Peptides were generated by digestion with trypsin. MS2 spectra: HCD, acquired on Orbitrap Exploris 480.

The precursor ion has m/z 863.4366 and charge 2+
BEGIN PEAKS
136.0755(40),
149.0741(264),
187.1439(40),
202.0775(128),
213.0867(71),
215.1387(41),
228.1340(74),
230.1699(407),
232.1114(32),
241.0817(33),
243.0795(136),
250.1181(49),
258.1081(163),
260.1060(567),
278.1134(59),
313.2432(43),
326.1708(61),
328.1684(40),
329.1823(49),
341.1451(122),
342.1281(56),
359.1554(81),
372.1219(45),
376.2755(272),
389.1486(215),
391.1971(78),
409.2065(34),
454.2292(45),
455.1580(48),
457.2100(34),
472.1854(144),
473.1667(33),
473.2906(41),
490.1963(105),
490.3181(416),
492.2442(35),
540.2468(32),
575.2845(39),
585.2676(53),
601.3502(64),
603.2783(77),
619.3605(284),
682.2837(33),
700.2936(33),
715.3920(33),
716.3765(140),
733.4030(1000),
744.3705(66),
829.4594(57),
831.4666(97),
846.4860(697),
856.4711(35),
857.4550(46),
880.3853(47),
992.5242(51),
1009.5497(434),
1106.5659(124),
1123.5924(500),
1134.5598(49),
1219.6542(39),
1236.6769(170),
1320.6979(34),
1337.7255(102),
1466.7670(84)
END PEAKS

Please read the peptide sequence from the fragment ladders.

For the precursor at m/z 863.4366 in charge state 2+, the neutral mass is 1724.859 Da.

The y ions, taken from the C-terminus, build up from water plus a proton (19.018):
y1 376.2755: +357.2577 = K(+229.16)
y2 490.3181: +114.0426 = N
y3 619.3605: +129.0424 = E
y4 733.4030: +114.0425 = N
y5 846.4860: +113.0830 = L/I
y6 1009.5497: +163.0637 = Y
y7 1123.5924: +114.0427 = N
y8 1236.6769: +113.0845 = L/I
y9 1337.7255: +101.0486 = T
y10 1466.7670: +129.0415 = E
Difference between MH+ and the last y ion: 259.10 = a gap consistent with C(+57.02) + V, or M + Q

Stepping through the b ions from the N-terminus, beginning from a proton (1.007):
b2 260.1060: +259.0987 = a gap consistent with C(+57.02) + V, or M + Q
b3 389.1486: +129.0426 = E
b4 490.1963: +101.0477 = T
b5 603.2783: +113.0820 = L/I
b7 880.3853: +277.1070 = a gap consistent with N + Y

Reading, N- to C-terminus: (259.0987 Da)ETLNYLNENK[TMT6plex] (unresolved stretches are given as masses). L stands for leucine or isoleucine, which have the same mass.

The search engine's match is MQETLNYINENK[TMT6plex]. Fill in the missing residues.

- MQ: calculated 259.099, observed 259.0987
Its calculated mass is 1724.861 Da, and the precursor gives 1724.859.

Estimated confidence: 0.99
Assignments:
136.0755: Imm-Y
187.1439: TL-CO internal
215.1387: TL internal
228.1340: LN internal
230.1699: intact tag
232.1114: a2
243.0795: b2-NH3
250.1181: NY-CO internal
258.1081: QE internal
260.1060: b2
278.1134: NY internal
329.1823: TLN internal
341.1451: QET-H2O internal
359.1554: QET internal
372.1219: b3-NH3
376.2755: y1
389.1486: b3
391.1971: LNY internal
472.1854: b4-H2O
473.1667: b4-NH3
473.2906: y2-NH3
490.1963: b4
490.3181: y2
492.2442: TLNY internal
575.2845: a5
585.2676: b5-H2O
601.3502: y3-H2O
603.2783: b5
619.3605: y3
700.2936: b6-NH3
715.3920: y4-H2O
716.3765: y4-NH3
733.4030: y4
829.4594: y5-NH3
846.4860: y5
880.3853: b7
992.5242: y6-NH3
1009.5497: y6
1106.5659: y7-NH3
1123.5924: y7
1219.6542: y8-NH3
1236.6769: y8
1320.6979: y9-NH3
1337.7255: y9
1466.7670: y10